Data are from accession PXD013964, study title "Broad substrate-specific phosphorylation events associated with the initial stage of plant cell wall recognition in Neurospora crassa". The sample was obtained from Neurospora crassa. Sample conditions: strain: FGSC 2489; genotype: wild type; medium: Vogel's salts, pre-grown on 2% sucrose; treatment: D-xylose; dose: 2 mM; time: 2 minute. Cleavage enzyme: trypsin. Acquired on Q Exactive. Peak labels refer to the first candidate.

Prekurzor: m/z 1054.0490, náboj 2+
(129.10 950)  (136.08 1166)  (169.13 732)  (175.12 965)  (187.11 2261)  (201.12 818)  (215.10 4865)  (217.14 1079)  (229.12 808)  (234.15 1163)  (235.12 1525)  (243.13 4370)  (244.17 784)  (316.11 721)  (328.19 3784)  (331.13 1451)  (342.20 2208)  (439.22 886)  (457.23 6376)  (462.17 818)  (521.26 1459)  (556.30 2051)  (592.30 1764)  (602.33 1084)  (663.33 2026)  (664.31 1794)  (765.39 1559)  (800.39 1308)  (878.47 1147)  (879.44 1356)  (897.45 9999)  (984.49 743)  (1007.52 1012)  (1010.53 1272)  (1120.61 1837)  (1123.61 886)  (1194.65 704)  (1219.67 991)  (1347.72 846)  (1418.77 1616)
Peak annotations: y9 (897.45), b4 (457.23), b2 (215.10), LE internal (243.13), b3 (328.19), a2 (187.11), VLE internal (342.20), b5 (556.30), y7 (663.33), y6 (592.30), PH internal (235.12), y5 (521.26), y9-18 (879.44), y8 (800.39), y10 (1010.53), y2 (234.15), y1-18 (129.10), b4-18 (439.22), y11 (1123.61), EV-28 internal (201.12), EV internal (229.12), b9 (984.49), DEA internal (316.11), y12 (1194.65)
Proposed sequence: DVLEVLDEALIPHAATGESK
Certainty: near certain
Calculated mass: 2106.0845 Da; Mass error: -0.5 ppm; Matched intensity: 74%; Taxon: Neurospora crassa